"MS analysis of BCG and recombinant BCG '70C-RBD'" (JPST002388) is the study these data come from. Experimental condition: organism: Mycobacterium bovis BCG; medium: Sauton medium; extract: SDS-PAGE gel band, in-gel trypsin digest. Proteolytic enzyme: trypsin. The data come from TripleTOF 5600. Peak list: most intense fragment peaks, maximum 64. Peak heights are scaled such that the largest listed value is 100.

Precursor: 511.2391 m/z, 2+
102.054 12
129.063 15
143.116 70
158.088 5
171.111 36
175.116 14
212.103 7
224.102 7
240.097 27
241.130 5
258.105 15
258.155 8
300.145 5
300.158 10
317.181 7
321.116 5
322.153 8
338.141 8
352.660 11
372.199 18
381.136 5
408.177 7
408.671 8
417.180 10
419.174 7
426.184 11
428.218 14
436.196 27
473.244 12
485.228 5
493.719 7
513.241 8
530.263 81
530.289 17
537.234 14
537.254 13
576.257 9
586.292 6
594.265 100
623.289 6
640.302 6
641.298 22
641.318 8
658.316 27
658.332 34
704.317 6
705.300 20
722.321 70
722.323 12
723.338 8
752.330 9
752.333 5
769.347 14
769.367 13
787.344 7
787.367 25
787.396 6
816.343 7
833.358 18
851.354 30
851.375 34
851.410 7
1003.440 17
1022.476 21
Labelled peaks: 175.116 = y1, 322.153 = y2, 436.196 = y3, 537.254 = y4, 594.265 = y5, 722.323 = y6, 851.375 = y7, 426.184 = y7++, 171.111 = b2, 300.158 = b3, 428.218 = b4, 485.228 = b5, 586.292 = b6, 158.088 = y1-NH3, 258.155 = y2-CH4SO, 372.199 = y3-CH4SO, 419.174 = y3-NH3, 473.244 = y4-CH4SO, 530.263 = y5-CH4SO, 576.257 = y5-H2O, 658.332 = y6-CH4SO, 704.317 = y6-H2O, 705.300 = y6-NH3, 352.660 = y6-H2O++, 787.367 = y7-CH4SO, 833.358 = y7-H2O, 417.180 = y7-H2O++, 143.116 = a2, 240.097 = internal EQ-H2O, 258.105 = internal EQ, 102.054 = imm. E, 723.338 = y6 isotope
Assignment: GLEQGTNM(+15.99)R
Certainty: 99%
PTMs: oxidation on M8
Formula: C39H68N14O16S
Precursor mass error: -2.1 ppm
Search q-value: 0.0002
Order not fixed by the main ion series: G1-L2